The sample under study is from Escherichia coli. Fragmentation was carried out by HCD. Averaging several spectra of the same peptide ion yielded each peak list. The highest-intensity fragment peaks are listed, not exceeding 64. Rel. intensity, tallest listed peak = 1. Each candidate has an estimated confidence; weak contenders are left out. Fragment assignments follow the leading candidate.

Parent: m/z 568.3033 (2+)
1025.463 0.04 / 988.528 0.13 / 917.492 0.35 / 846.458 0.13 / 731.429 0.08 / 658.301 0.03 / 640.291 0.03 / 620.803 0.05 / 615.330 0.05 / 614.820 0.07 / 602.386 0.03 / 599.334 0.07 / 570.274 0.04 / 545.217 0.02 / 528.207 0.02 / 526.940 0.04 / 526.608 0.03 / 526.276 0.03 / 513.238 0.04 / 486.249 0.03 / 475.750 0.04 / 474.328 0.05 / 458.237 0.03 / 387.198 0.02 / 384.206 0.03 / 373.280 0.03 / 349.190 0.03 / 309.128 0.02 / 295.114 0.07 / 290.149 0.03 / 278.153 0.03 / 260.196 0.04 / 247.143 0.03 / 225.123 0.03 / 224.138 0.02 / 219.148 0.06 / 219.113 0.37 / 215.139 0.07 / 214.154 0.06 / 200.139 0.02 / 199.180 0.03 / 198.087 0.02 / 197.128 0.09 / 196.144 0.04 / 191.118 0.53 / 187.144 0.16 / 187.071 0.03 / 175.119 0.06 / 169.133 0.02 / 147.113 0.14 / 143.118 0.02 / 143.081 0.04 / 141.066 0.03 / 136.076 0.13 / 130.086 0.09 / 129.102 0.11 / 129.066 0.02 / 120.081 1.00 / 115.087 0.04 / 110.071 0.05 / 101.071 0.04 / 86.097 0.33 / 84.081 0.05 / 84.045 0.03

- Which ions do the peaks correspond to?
  147.113: y1 | 260.196: y2 | 373.280: y3 | 474.328: y4 | 602.386: y5 | 731.429: y6 | 846.458: y7 | 917.492: y8 | 988.528: y9 | 219.113: b2 | 290.149: b3 | 129.102: y1-H2O | 130.086: y1-NH3 | 191.118: a2 | 115.087: internal AA-CO | 143.081: internal AA | 187.071: internal AD | 187.144: internal TL-CO | 197.128: internal TL-H2O | 215.139: internal TL | 84.045: imm. E-H2O | 84.081: imm. K-NH3 | 86.097: imm. L/I | 101.071: imm. Q | 120.081: imm. F

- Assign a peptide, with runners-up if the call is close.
  1. FAADEQTLLK | 0.99

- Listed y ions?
  y1, y2, y3, y4, y5, y6, y7, y8 and y9.